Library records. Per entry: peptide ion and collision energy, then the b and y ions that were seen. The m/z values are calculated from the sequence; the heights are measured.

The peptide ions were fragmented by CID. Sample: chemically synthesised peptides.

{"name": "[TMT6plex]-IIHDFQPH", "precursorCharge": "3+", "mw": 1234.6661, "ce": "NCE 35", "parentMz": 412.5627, "peak_mz": [156.077, 253.130, 297.202, 343.254, 354.716, 381.188, 390.675, 428.250, 447.217, 456.338, 492.279, 528.257, 540.806, 593.397, 643.283, 708.424, 780.342, 855.493, 983.551], "rel": [17, 34, 56, 12, 100, 3, 13, 30, 1, 89, 65, 20, 10, 6, 44, 3, 1, 3, 1], "assignment": ["y1", "y2", "b3++", "b1", "b4++", "y3", "y6++", "b5++", "y7++", "b2", "b6++", "y4", "b7++", "b3", "y5", "b4", "y6", "b5", "b6"]}

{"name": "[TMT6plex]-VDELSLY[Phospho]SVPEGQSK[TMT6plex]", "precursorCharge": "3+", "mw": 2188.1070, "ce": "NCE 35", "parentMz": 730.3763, "peak_mz": [329.239, 376.276, 437.745, 444.266, 463.308, 487.279, 573.308, 591.366, 648.388, 652.310, 686.392, 708.852, 752.368, 773.424, 777.430, 808.910, 873.432, 874.483, 886.508, 973.552, 1060.584, 1129.538, 1216.570, 1303.613, 1315.638], "rel": [2, 32, 80, 5, 14, 9, 5, 11, 17, 7, 16, 23, 1, 5, 5, 3, 4, 100, 6, 3, 2, 3, 3, 3, 22], "assignment": ["b1", "y1", "y6++", "b2", "y2", "y7++", "b3", "y3", "y4", "y9++", "b4", "y10++", "y11++", "b5", "y5", "y12++", "y13++", "y6", "b6", "y7", "y8", "b7", "b8", "y9", "b9"]}

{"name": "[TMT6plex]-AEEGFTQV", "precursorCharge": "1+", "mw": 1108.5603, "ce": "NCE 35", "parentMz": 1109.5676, "peak_mz": [430.250, 559.292, 616.314, 763.382, 809.368, 864.430, 992.489], "rel": [20, 42, 27, 78, 2, 60, 100], "assignment": ["b2", "b3", "b4", "b5", "y7", "b6", "b7"]}

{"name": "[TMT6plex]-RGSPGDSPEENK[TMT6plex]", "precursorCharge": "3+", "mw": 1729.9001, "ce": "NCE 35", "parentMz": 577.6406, "peak_mz": [265.666, 342.703, 376.276, 400.217, 423.232, 443.293, 466.748, 490.319, 492.259, 524.261, 530.325, 552.772, 556.780, 601.299, 619.361, 621.302, 644.815, 678.323, 684.399, 748.404, 799.426, 845.457, 886.458, 932.489], "rel": [2, 3, 7, 100, 15, 9, 2, 15, 9, 3, 3, 2, 24, 5, 13, 13, 1, 5, 2, 5, 7, 8, 5, 38], "assignment": ["b3++", "b5++", "y1", "b6++", "y5++", "b2", "y6++", "y2", "b8++", "y7++", "b3", "y8++", "b9++", "y9++", "y3", "b10++", "y10++", "b11++", "b5", "y4", "b6", "y5", "b7", "y6"]}